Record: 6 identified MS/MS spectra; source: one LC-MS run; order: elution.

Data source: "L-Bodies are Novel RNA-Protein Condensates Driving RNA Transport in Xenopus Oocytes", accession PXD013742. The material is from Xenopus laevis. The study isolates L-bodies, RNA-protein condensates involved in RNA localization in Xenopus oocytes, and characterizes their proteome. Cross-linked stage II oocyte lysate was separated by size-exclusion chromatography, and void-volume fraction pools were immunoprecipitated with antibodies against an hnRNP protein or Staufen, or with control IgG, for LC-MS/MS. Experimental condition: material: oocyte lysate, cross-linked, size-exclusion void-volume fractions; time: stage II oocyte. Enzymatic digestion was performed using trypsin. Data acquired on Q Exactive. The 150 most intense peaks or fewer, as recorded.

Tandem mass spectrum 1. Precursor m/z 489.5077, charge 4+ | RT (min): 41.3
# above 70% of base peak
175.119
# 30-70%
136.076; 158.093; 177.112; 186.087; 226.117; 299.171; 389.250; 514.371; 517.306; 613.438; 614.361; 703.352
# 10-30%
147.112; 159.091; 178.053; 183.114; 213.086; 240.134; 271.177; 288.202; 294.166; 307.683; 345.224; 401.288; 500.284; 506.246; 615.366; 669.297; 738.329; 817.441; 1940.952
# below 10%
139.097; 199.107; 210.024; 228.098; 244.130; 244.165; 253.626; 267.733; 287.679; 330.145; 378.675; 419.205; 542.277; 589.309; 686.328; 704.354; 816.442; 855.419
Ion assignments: 175.119 = y1 +R; 288.202 = y2 +L; 389.250 = y3 +T; 517.306 = y4 +Q; 614.361 = y5 +P; 307.683 = y5^2+; 186.087 = b2 +NA; 299.171 = b3 +L; 500.284 = y4-NH3; 158.093 = a2; 271.177 = a3; 213.086 = internal-DP; 226.117 = internal-PQ; 419.205 = internal-RFD; 615.366 = y5 iso1
Putative peptide: NALNGIRFDPENPQTLR (probable)
Formula: C84H135N27O27
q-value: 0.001

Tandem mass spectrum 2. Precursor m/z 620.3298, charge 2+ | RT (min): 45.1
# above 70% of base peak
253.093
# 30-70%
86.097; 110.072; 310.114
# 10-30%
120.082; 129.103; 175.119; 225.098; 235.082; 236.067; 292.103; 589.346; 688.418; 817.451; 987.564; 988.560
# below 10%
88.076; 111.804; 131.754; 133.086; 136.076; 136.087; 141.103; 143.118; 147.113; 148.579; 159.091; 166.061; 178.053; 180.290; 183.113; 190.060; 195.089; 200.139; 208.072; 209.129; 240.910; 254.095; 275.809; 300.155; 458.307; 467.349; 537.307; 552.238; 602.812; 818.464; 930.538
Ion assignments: 175.119 = y1 +R; 458.307 = y4 +GLI; 589.346 = y5 +M; 688.418 = y6 +V; 817.451 = y7 +E; 930.538 = y8 +L; 987.564 = y9 +G; 253.093 = b2 +DH; 310.114 = b3 +G; 552.238 = b5 +LE; 235.082 = b2-H2O; 292.103 = b3-H2O; 225.098 = a2; 195.089 = internal-HG; 300.155 = internal-GLE; 86.097 = immonium L/I; 110.072 = immonium H; 254.095 = b2 iso1; 988.560 = y9 iso1
Putative peptide: DHGLEVMGLIR (confident)
Formula: C53H90N16O16S
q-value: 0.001

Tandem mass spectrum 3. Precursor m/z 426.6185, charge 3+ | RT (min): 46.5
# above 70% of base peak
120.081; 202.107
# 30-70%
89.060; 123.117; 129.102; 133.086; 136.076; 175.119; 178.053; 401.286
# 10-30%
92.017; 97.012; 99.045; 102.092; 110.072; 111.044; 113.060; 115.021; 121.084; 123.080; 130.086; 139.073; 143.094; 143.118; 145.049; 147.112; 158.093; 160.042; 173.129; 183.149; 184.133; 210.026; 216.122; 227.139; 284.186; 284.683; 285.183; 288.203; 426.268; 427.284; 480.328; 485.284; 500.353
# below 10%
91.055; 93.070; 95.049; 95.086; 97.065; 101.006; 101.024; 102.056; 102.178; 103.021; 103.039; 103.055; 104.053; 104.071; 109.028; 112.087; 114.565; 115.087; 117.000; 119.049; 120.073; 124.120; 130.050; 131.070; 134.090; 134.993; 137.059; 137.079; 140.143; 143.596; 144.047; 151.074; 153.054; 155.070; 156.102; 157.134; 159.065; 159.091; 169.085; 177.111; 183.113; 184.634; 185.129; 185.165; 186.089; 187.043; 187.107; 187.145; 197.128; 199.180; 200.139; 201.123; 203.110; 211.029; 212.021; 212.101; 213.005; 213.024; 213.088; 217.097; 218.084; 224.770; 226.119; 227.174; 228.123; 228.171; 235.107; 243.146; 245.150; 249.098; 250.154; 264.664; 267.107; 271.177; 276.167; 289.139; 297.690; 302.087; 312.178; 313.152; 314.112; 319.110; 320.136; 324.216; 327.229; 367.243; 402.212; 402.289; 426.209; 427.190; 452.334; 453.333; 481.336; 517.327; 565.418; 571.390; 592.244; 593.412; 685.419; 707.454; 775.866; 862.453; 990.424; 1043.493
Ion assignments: 175.119 = y1 +R; 288.203 = y2 +L; 401.286 = y3 +L; 500.353 = y4 +V; 571.390 = y5 +A; 367.243 = b3 +RPL; 480.328 = b4 +L; 593.412 = b5 +L; 707.454 = b6 +N; 158.093 = y1-NH3; 271.177 = y2-NH3; 452.334 = a4; 565.418 = a5; 112.087 = immonium R-NH3; 402.289 = y3 iso1; 481.336 = b4 iso1
Putative peptide: RPLLLNAVLLR (probable)
Formula: C59H108N18O13
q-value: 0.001
Protein: Pre-mRNA-splicing factor SYF1 (xab2.L, A0JPH9)

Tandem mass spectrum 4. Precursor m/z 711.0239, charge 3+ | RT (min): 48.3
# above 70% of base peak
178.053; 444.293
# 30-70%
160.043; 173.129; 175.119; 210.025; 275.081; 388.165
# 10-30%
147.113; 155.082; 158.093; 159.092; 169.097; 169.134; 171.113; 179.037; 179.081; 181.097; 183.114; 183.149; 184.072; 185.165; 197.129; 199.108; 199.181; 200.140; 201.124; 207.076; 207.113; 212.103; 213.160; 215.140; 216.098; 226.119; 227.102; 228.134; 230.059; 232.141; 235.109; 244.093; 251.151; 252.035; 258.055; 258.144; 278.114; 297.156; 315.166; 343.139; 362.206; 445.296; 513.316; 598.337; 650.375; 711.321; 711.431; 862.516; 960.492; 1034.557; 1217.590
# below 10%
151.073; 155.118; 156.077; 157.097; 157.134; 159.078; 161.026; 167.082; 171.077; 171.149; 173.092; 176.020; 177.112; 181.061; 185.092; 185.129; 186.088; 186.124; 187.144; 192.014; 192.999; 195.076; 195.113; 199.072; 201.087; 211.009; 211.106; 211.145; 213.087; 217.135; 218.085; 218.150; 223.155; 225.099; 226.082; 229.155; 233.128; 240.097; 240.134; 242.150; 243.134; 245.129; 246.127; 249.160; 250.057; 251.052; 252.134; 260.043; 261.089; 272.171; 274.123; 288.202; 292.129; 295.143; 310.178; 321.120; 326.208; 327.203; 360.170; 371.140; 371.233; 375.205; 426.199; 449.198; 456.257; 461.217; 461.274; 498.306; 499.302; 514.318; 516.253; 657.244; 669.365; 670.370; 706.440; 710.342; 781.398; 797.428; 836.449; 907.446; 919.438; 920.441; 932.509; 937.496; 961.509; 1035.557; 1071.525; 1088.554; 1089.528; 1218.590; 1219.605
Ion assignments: 147.113 = y1 +K; 218.150 = y2 +A; 362.206 = y4 +SG; 461.274 = y5 +V; 598.337 = y6 +H; 669.365 = y7 +A; 797.428 = y8 +Q; 960.492 = y9 +Y; 1088.554 = y10 +Q; 1217.590 = y11 +E; 275.081 = b2 +C[Carbamidomethyl]N; 388.165 = b3 +I; 200.140 = y2-H2O; 201.124 = y2-NH3; 258.144 = y3-NH3; 173.092 = y4-NH3^2+; 1071.525 = y10-NH3; 258.055 = b2-NH3; 371.140 = b3-NH3; 360.170 = a3; 670.370 = y7 iso1; 1218.590 = y11 iso1
Putative peptide: C[Carbamidomethyl]NIVLNSIEQYQAHVSGAK (confident)
Formula: C91H147N27O30S
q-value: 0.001

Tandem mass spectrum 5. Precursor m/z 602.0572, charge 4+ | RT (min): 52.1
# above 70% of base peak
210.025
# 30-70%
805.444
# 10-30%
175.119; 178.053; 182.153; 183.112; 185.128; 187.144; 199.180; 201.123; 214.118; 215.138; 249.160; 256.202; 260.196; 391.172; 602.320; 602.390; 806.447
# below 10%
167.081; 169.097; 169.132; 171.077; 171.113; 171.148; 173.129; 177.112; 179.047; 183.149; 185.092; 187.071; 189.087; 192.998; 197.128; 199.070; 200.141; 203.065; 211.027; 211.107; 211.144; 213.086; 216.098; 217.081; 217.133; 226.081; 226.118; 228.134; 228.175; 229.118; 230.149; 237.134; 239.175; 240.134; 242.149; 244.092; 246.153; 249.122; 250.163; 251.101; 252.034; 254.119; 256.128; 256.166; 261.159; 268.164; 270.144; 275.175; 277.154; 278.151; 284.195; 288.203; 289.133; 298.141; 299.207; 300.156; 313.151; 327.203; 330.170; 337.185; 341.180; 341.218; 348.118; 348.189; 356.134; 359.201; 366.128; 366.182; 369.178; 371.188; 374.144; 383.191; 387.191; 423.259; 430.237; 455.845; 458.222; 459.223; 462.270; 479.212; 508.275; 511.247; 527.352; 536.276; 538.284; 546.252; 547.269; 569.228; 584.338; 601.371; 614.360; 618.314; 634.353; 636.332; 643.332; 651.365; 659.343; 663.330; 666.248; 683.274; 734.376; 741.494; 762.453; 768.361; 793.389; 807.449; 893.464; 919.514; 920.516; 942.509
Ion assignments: 260.196 = y2 +IK; 423.259 = y3 +Y; 538.284 = y4 +D; 651.365 = y5 +I; 805.444 = y7 +PG; 942.509 = y8 +H; 277.154 = b2 +LY; 479.212 = b4 +SD; 663.330 = b6 +LA; 734.376 = b7 +A; 249.160 = a2; 250.163 = a2 iso1; 806.447 = y7 iso1; 807.449 = y7 iso2
Putative peptide: LYSDLAAALNSESQHPGIDYIK (probable)
Formula: C107H165N27O36
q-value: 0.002

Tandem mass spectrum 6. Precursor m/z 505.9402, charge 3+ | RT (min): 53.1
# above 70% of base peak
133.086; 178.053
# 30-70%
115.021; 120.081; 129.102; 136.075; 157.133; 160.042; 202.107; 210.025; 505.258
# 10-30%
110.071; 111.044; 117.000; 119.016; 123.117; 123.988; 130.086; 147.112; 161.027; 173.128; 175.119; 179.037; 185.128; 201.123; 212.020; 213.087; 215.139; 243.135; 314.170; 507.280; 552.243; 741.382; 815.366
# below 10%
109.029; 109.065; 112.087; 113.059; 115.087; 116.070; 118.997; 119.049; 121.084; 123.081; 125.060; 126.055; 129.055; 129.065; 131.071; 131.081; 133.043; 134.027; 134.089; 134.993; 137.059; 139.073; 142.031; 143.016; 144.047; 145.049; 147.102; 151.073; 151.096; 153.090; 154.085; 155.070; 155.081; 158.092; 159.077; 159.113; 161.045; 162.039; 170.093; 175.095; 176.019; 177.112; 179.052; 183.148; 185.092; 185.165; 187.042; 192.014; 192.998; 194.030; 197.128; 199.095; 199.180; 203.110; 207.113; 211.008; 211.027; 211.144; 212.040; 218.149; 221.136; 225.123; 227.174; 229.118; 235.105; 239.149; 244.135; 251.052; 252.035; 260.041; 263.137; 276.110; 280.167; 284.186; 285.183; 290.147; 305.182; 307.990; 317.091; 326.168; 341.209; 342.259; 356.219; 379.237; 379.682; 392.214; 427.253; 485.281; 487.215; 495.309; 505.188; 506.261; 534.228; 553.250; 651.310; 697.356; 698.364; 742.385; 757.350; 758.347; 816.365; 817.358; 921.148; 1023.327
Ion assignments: 147.112 = y1 +K; 218.149 = y2 +A; 305.182 = y3 +S; 392.214 = y4 +S; 552.243 = y5 +C[Carbamidomethyl]; 651.310 = y6 +V; 185.128 = b2 +AL; 314.170 = b3 +E; 427.253 = b4 +I; 129.102 = y1-H2O; 130.086 = y1-NH3; 201.123 = y2-NH3; 534.228 = y5-H2O; 157.133 = a2; 133.043 = immonium C(cam); 553.250 = y5 iso1
Putative peptide: ALEILPDLVC[Carbamidomethyl]SSAK (probable)
Formula: C66H114N16O22S
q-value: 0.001